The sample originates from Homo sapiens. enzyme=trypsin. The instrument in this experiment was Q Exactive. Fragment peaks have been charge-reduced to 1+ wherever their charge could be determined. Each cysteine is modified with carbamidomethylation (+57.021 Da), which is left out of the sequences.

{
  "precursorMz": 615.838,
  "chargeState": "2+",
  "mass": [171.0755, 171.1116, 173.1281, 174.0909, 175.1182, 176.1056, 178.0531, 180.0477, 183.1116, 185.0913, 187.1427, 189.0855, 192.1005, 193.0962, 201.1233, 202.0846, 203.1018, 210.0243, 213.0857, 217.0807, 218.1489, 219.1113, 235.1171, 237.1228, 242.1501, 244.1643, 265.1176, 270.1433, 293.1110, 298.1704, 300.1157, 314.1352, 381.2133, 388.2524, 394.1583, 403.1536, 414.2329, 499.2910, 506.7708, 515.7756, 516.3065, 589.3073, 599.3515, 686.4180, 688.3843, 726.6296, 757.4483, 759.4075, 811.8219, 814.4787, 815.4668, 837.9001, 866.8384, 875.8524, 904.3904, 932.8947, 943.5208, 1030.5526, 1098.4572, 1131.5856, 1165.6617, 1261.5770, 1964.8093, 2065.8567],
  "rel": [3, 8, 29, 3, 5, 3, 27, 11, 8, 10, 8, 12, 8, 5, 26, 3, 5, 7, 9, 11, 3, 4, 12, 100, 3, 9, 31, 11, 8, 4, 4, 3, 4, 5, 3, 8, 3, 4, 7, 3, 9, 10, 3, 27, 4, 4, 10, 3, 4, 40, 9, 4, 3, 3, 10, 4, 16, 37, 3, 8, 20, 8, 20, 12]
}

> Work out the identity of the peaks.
{"y3": 388.2524, "y4": 516.3065, "y6": 686.4180, "y7": 757.4483, "y8": 814.4787, "y9": 943.5208, "y10": 1030.5526, "y10++": 515.7756, "y11": 1131.5856, "b2": 201.1233, "y4-NH3": 499.2910, "y10-H2O++": 506.7708, "b2-H2O": 183.1116, "b3-H2O": 270.1433, "a2": 173.1281, "internal AGL": 242.1501}

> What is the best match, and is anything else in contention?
{"VTSEGAGLQLQK": "99%"}

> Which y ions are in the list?
y3, y4, y6, y7, y8, y9, y10 and y11.